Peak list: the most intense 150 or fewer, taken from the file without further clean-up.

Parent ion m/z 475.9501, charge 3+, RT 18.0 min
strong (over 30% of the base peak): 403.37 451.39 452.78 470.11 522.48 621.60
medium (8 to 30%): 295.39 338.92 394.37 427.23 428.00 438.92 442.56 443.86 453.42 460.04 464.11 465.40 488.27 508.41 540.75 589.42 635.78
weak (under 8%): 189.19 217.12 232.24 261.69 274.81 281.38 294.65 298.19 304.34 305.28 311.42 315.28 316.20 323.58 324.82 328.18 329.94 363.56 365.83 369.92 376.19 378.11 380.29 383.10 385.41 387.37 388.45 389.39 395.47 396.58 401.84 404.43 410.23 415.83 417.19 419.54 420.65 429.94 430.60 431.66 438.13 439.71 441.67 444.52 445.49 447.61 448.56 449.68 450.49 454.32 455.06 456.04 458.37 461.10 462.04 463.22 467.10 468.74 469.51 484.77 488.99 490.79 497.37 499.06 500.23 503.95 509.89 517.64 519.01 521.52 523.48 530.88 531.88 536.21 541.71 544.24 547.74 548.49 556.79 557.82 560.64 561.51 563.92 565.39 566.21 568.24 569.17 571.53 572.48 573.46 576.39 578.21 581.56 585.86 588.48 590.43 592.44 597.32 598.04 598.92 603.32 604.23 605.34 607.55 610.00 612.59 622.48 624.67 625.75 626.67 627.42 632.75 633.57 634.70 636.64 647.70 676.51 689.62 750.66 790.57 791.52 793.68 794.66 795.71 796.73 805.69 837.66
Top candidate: (tmtpro)-FHSEVAK(tmtpro)
ID confidence: very high
Runners-up: -
Elemental formula: C53[13C]14H106N12[15N]4O17
Theoretical neutral mass: 1424.8273 Da
Error: +0.8 ppm
Explained intensity: 55%
Bonds covered: 5 of 6
Source protein: ADP-ribosylation factor-binding protein GGA2 (GGA2, Q9UJY4)
Species: Homo sapiens
Precursor neutral mass: 1424.828 Da
Residues whose order the peaks leave open: F1-H2
Assignments:
451.39: y1
522.48: y2
621.60: y3
750.66: y4
837.66: y5
589.42: b2
295.39: b2++
676.51: b3
338.92: b3++
403.37: b4++
452.78: b5++
394.37: b4-H2O++
443.86: b5-H2O++
488.27: y6++ or b6++
470.11: prec-H2O+++
523.48: y2 iso1
590.43: b2 iso1
622.48: y3 iso1

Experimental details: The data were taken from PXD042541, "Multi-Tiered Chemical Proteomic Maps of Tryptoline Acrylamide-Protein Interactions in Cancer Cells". Organism(s): Homo sapiens. Sample conditions: strain: Ramos; material: cells. Enzyme used for proteolysis: trypsin. Fragmentation technique: CID. Low-resolution MS/MS; allow 0.5 m/z on fragment masses.